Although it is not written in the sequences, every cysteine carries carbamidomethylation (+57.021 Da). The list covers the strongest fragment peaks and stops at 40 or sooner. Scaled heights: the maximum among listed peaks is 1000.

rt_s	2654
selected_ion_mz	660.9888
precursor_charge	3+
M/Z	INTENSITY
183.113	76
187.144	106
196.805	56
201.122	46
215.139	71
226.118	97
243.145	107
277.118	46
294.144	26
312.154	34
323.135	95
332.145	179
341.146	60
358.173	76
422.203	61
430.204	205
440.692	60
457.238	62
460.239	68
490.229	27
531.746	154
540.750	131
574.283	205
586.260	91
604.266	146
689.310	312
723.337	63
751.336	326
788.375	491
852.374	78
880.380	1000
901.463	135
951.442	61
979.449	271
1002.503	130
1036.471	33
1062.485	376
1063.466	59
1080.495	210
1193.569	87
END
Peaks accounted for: [(880.380, "b_8"), (788.375, "y_7"), (1062.485, "b_10-18"), (751.336, "b_7"), (689.310, "y_6"), (979.449, "b_9"), (1080.495, "b_10"), (574.283, "y_5"), (430.204, "b_4"), (332.145, "y_3"), (531.746, "b_10-18^2"), (604.266, "b_6"), (901.463, "y_8"), (540.750, "b_10^2"), (1002.503, "y_9"), (243.145, "int NK"), (187.144, "int TL-28"), (586.260, "b_6-18"), (1193.569, "b_11"), (183.113, "int VT-18"), (358.173, "int DNK"), (215.139, "int TL"), (460.239, "y_4"), (723.337, "a_7"), (457.238, "int VDNK"), (440.692, "b_8^2"), (1063.466, "b_10-17"), (201.122, "int VT"), (277.118, "int FE"), (490.229, "b_9^2")]
Ranking:
- RTGN[Deamidated]SSFEVTLVDNKPSE [good]
Molecular formula: C83H133N23O33
Calculated mass: 1979.9436 Da
Error: +0.5 ppm
Explained intensity: 90%
Backbone bonds with an ion: 11 of 17
Species: Sordaria macrospora
Order taken from the database: R1-N4, P16-E18

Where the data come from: This one is from Sordaria macrospora. The sample: strain: R19027 (wild type); genotype: wild type; genome: PRJNA391581; material: mycelium; time: 7 days; medium: BMM liquid medium; method: trypsin digestion, pH 8. The digestion used trypsin.